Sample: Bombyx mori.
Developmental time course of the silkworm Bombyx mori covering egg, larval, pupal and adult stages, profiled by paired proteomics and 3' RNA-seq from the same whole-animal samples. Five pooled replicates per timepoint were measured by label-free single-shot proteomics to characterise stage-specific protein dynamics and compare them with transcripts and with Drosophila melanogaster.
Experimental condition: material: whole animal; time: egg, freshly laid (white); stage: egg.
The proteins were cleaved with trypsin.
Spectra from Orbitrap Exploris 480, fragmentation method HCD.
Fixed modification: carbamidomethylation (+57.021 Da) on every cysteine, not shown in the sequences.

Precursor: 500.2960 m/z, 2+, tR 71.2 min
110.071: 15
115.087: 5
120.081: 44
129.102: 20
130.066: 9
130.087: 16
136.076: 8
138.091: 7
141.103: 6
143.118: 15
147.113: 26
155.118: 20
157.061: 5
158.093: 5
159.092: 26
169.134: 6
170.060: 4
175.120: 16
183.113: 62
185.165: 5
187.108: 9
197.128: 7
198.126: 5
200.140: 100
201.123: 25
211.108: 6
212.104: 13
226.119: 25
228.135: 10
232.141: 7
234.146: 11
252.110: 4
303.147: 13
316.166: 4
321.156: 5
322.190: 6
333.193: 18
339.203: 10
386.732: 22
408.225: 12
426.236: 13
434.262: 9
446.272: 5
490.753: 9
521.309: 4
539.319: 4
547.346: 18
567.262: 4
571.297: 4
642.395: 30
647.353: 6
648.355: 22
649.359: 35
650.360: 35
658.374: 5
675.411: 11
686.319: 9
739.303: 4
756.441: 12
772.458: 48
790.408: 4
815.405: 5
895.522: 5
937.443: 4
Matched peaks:
129.102: y1-H2O
130.087: y1-NH3
147.113: y1
200.140: a2
211.108: b2-NH3
228.135: b2
234.146: y2
339.203: internal LPQ
386.732: y7++
426.236: internal PQLS
434.262: y4
539.319: internal PQLSI
547.346: y5
658.374: y6-NH3
675.411: y6
772.458: y7
Proposed peptide: NLPQLSISK
Assignment confidence: confident
Other possibilities: none close
Formula: C44H78N12O14; Calculated mass: 998.5760 Da; Precursor error: +1.4 ppm; Matched intensity: 35%; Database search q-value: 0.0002; Protein match: ATPase N2B (A0A8R2R6V7); Position in protein: 361-369; Protein's organism: Bombyx mori; Neutral mass: 998.577 Da; Order not shown by the fragments: N1-L2, S6-I7